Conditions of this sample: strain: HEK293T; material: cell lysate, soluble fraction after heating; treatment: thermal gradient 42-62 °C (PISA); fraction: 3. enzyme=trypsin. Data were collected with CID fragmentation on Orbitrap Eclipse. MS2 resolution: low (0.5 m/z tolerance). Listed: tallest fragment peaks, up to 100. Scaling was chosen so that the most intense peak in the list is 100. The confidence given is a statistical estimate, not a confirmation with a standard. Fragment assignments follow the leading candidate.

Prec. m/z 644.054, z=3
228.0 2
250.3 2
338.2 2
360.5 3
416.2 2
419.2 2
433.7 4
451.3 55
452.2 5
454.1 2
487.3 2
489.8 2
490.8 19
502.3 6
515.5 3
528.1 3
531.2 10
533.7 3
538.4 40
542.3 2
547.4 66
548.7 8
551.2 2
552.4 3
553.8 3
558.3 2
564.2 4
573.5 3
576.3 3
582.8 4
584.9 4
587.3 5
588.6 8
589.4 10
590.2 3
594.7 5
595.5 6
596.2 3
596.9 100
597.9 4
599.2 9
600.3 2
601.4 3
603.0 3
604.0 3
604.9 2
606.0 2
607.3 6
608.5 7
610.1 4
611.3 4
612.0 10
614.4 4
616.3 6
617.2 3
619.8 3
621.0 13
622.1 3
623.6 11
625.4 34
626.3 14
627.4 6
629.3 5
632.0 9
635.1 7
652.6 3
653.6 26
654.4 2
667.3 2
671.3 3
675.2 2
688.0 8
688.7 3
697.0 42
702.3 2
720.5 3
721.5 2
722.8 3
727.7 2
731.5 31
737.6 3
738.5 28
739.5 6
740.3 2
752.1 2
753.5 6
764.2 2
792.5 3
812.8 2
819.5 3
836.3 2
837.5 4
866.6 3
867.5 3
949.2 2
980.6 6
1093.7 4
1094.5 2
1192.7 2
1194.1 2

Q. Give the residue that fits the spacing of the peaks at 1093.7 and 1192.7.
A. The spacing comes out at 99.0. That corresponds to valine (V), residue mass 99.1.

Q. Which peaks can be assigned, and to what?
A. 451.3 y1+ | 538.4 y2+ | 625.4 y3+ | 738.5 y4+ | 837.5 y5+ | 589.4 y8++ | 753.5 b4+ | 866.6 b5+ | 980.6 b6+ | 490.8 b6++ | 1093.7 b7+ | 547.4 b7++ | 1192.7 b8+ | 596.9 b8++ | 653.6 b9++ | 697.0 b10++ | 688.0 b10-H2O++ | 731.5 b11-H2O++ | 452.2 y1+ isotope | 739.5 y4+ isotope | 1094.5 b7+ isotope

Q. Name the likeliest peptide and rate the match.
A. (+304.21)-YGEVLNLVLSSK(+304.21)
ID confidence: 99%

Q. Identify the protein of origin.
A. DnaJ homolog subfamily C member 17 (DNAJC17, Q9NVM6), residues 201 to 212.

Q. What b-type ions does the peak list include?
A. b4, b5, b6, b7, b8, b9 and b10.

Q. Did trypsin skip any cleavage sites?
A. No missed sites.

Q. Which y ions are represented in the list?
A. y1, y2, y3, y4, y5 and y8.